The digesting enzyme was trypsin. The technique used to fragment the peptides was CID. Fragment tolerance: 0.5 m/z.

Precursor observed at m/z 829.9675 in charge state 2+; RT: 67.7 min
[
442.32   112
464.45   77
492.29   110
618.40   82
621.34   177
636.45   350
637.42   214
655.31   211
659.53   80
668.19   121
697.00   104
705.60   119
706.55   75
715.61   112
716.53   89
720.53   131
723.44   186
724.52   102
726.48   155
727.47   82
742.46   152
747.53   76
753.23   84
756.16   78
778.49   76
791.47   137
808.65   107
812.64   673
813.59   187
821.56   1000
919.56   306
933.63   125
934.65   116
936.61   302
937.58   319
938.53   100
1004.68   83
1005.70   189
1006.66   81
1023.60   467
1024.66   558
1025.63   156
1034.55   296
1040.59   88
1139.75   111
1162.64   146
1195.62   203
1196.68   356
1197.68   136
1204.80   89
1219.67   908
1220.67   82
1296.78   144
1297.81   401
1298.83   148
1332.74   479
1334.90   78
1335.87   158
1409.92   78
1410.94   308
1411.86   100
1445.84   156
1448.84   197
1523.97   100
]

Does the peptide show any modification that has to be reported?
Yes, a heavy SILAC label on K1 and a heavy SILAC label on K16.

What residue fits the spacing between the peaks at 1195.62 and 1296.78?
The two peaks differ by 101.16; this matches threonine (T), residue mass 101.05.

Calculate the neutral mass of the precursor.
It is 1657.920 Da, since (m/z − 1.00728) × 2 gives that value.

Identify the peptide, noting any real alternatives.
K[Label:13C(6)15N(2)]LLTGDSPLASNELGK[Label:13C(6)15N(2)]
Confidence in the match: confident

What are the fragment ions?
- b4+, 464.45
- b6-H2O+, 618.40
- b6+, 636.45
- y6+, 655.31
- b7+, 723.44
- b7+ isotope, 724.52
- y7+, 726.48
- y7+ isotope, 727.47
- y9-NH3+, 919.56
- b9+, 933.63
- y9+, 936.61
- b10+, 1004.68
- y10+, 1023.60
- y12+, 1195.62
- y13+, 1296.78
- b13+, 1334.90
- y14+, 1409.92

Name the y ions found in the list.
y6, y7, y9, y10, y12, y13 and y14.